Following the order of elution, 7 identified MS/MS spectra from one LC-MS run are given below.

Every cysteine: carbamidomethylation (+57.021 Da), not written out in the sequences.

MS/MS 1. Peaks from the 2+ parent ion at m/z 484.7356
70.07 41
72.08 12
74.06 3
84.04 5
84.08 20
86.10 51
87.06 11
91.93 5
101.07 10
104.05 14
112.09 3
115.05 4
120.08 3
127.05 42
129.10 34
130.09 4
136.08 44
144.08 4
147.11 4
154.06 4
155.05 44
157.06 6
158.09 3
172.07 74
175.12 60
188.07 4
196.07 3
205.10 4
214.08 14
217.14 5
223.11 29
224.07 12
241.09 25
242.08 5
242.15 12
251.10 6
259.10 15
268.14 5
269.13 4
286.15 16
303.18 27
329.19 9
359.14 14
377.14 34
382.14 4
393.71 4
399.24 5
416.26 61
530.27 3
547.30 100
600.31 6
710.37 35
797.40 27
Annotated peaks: y4 at 547.30, b2 at 172.07, y3 at 416.26, y1 at 175.12, imm L/I at 86.10, b2-17 at 155.05, imm Y at 136.08, y5 at 710.37, SY-28 internal at 223.11, y6 at 797.40, y2 at 303.18, b3-18 at 241.09, y2-17 at 286.15, b3 at 259.10, imm M at 104.05, IQ internal at 242.15, imm N at 87.06, imm Q at 101.07, SY internal at 251.10, b3-17 at 242.08, y3-17 at 399.24, imm Q-17 at 84.04, SYM internal at 382.14, b2-18 at 154.06, a2 at 144.08, y1-17 at 158.09, y4-17 at 530.27, imm R-17 at 112.09
Best hit: GNSYMIQR [0.99]
Precursor mass error: +2.2 ppm
Observed mass: 967.457 Da
Residues whose order the peaks leave open: G1-N2

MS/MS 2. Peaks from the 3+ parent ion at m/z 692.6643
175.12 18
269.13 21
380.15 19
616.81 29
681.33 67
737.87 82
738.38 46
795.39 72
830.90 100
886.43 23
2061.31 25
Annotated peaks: y14^2+ at 830.90, y12^2+ at 737.87, y13^2+ at 795.39, y11^2+ at 681.33, y10^2+ at 616.81, y15-17^2+ at 886.43, y1 at 175.12
Best hit: EGTQADIEADRSYQHSLR [0.90]
Precursor mass error: +2.1 ppm
Observed mass: 2074.971 Da
Residues whose order the peaks leave open: E1-Q4, A9-L17

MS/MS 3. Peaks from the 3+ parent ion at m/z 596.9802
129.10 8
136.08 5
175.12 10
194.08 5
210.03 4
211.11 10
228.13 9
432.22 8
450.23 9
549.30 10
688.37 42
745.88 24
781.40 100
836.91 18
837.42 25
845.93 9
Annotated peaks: y14^2+ at 781.40, y12^2+ at 688.37, y15-17^2+ isotope at 837.42, y13^2+ at 745.88, y15-17^2+ at 836.91, y1 at 175.12, b2-17 at 211.11, y5 at 549.30, y4 at 450.23, b2 at 228.13, y4-18 at 432.22
Best hit: VQADAQRLETQVSTSR [0.90]
Precursor mass error: +3.5 ppm
Observed mass: 1787.919 Da
Residues whose order the peaks leave open: V1-Q2, A5-Q11, S13-S15

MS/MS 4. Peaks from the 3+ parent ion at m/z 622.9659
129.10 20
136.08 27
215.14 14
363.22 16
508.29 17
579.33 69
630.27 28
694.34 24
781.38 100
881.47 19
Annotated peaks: y7 at 781.38, y5 at 579.33, b4 at 630.27, imm Y at 136.08, y6 at 694.34, y4 at 508.29
Best hit: YRM[+15.9949]YQTQVSDAGLYR [0.90]
Precursor mass error: +1.5 ppm
Observed mass: 1865.876 Da
Residues whose order the peaks leave open: Y1-Y4, Q5-V8, G12-R15

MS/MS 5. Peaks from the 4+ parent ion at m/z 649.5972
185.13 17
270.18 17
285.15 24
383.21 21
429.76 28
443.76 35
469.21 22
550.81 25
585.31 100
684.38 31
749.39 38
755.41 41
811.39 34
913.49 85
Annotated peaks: y5 at 585.31, y9 at 913.49, y7 at 755.41, b7^2+ at 443.76, y6 at 684.38, b9^2+ at 550.81, NLG internal at 285.15, y3 at 383.21
Best hit: KIRDIPYVDPSGNNLGTAVTTAHR [0.90]
Precursor mass error: +1.2 ppm
Observed mass: 2594.360 Da
Residues whose order the peaks leave open: K1-Y7, V8-D9, P10-L15, G16-T17, A22-R24

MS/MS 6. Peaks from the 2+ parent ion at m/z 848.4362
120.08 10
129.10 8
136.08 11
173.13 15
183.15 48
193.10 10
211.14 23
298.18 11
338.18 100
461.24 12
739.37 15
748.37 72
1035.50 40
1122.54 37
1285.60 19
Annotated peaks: y2 at 338.18, y12^2+ at 748.37, LP-28 internal at 183.15, y8 at 1035.50, y9 at 1122.54, LP internal at 211.14, y10 at 1285.60, y12-18^2+ at 739.37, a2 at 173.13, PIYS internal at 461.24, b3 at 298.18, imm Y at 136.08
Best hit: SLPIYSPEKVEDYR [0.90]
Precursor mass error: +3.7 ppm
Observed mass: 1694.858 Da
Residues whose order the peaks leave open: S1-L2, P7-D12, Y13-R14

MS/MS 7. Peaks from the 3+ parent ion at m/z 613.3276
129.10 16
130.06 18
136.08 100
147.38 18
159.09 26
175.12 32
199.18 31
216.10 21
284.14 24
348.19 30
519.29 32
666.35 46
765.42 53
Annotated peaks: imm Y at 136.08, y7 at 765.42, y6 at 666.35, y5 at 519.29, y1 at 175.12, b3 at 348.19, imm W at 159.09, PW internal at 284.14, SQ internal at 216.10
Best hit: IAYVSQQPWVFSGTVR [0.90]
Precursor mass error: +4.7 ppm
Observed mass: 1836.961 Da
Residues whose order the peaks leave open: I1-Y3, V4-W9, S12-V15

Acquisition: The material is from Mus musculus. Recorded for this sample: strain: GAN-KP gastric cancer cells; material: extracellular vesicles from conditioned medium. Digest: trypsin. Instrument used: Q Exactive.